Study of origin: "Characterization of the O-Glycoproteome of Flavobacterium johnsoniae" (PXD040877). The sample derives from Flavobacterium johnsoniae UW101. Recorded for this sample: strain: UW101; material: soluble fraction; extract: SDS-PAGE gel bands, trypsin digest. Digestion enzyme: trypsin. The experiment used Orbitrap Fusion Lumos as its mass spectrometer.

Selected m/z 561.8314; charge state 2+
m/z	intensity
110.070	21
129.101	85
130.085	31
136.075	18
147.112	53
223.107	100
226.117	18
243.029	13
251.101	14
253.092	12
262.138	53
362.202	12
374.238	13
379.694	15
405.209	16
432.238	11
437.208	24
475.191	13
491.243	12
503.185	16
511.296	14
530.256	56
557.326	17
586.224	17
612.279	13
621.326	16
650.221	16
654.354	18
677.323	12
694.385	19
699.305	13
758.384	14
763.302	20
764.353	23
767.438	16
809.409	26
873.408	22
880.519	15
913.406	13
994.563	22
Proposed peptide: KNLIE(me)HNLK
Conf.: 0.90
Other contenders: none in contention
Mods: methylation on E5; Molecular formula: C50H87N15O14; Matched intensity: 34%; Bond coverage: 8 of 8; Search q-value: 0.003; Precursor neutral mass: 1121.648 Da; Order not fixed by the main ion series: none
Peaks accounted for: 147.112 [y(1)], 374.238 [y(3)], 511.296 [y(4)], 654.354 [y(5)], 767.438 [y(6)], 880.519 [y(7)], 994.563 [y(8)], 432.238 [b(7)^2+], 129.101 [y(1)-18], 130.085 [y(1)-17], 226.117 [b(2)-17], 110.070 [imm. H]